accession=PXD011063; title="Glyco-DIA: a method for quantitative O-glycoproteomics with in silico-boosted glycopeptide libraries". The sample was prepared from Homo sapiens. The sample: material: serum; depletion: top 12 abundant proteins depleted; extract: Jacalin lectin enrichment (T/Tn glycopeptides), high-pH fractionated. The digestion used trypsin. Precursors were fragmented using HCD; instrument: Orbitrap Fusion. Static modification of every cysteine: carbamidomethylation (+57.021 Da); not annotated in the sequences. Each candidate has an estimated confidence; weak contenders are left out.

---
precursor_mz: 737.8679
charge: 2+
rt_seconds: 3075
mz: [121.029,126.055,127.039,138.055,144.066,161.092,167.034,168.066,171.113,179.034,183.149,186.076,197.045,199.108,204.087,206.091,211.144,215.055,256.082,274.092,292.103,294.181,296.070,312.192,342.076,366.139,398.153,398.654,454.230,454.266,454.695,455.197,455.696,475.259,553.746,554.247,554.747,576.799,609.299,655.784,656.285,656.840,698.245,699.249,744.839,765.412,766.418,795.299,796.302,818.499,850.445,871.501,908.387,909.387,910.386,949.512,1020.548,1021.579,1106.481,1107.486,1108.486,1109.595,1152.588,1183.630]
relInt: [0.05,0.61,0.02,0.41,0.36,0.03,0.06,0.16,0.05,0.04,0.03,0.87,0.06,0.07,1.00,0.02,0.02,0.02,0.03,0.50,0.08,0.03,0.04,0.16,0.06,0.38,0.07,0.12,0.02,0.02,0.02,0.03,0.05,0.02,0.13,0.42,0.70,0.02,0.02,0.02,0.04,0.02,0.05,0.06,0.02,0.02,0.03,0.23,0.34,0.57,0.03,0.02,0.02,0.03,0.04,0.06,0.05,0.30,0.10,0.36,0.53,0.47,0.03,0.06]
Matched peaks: no ion series assigned
Likeliest peptide: no reliable match